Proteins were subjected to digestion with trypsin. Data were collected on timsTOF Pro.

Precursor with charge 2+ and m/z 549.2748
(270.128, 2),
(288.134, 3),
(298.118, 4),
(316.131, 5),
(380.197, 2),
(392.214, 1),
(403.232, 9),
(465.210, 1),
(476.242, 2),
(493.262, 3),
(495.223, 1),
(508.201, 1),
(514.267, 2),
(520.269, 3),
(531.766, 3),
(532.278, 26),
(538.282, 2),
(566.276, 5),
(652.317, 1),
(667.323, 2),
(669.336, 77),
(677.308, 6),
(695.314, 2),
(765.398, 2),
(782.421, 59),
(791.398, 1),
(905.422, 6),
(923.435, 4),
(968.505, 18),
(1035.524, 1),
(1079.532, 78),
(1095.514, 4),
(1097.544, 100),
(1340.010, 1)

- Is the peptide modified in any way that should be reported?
  Yep: deamidation on Q1.

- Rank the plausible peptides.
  {"Q[Deamidated]WLHEIDR": 0.99}

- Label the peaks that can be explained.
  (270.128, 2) ?,
(288.134, 3) a2,
(298.118, 4) b2-H2O,
(316.131, 5) b2,
(380.197, 2) internal LHE,
(392.214, 1) ?,
(403.232, 9) y3,
(465.210, 1) ?,
(476.242, 2) y7-NH3^2,
(493.262, 3) ?,
(495.223, 1) internal HEID,
(508.201, 1) ?,
(514.267, 2) y4-H2O,
(520.269, 3) ?,
(531.766, 3) ?,
(532.278, 26) y4,
(538.282, 2) a4,
(566.276, 5) b4,
(652.317, 1) y5-NH3,
(667.323, 2) a5,
(669.336, 77) y5,
(677.308, 6) b5-H2O,
(695.314, 2) b5,
(765.398, 2) y6-NH3,
(782.421, 59) y6,
(791.398, 1) ?,
(905.422, 6) b7-H2O,
(923.435, 4) b7,
(968.505, 18) y7,
(1035.524, 1) ?,
(1079.532, 78) ?,
(1095.514, 4) ?,
(1097.544, 100) precursor,
(1340.010, 1) ?

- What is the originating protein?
  Ras GTP-binding protein YPT1 (AM587_10017459, W2MVW7), residues 101 to 108 (other genes whose proteins hold it: 3).